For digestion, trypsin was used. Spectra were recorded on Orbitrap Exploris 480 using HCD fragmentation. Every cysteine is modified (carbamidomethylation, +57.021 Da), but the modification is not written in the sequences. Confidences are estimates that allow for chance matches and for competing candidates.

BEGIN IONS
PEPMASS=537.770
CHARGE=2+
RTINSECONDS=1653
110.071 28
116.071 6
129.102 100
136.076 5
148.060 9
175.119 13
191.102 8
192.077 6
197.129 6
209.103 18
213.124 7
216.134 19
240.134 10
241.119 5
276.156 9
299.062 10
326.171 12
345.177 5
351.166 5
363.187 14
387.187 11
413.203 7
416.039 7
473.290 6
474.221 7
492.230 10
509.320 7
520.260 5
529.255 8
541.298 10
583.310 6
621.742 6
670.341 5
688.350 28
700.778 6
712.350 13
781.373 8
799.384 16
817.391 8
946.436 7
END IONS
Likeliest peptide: KEEPVESKE
Estimated probability: 99%
Other possibilities: none
Modifications: none
Order not fixed by the main ion series: P4-V5
Interpreted peaks:
m/z 148.060: y_1
m/z 240.134: b_2-H2O
m/z 241.119: b_2-NH3
m/z 276.156: y_2
m/z 326.171: int EPV
m/z 345.177: y_3-H2O
m/z 363.187: y_3
m/z 387.187: b_3
m/z 413.203: int PVES
m/z 474.221: y_4-H2O
m/z 492.230: y_4
m/z 529.255: precursor-NH3²⁺
m/z 541.298: int PVESK
m/z 583.310: b_5
m/z 670.341: y_6-H2O
m/z 688.350: y_6
m/z 712.350: b_6
m/z 781.373: b_7-H2O
m/z 799.384: b_7
m/z 817.391: y_7
m/z 946.436: y_8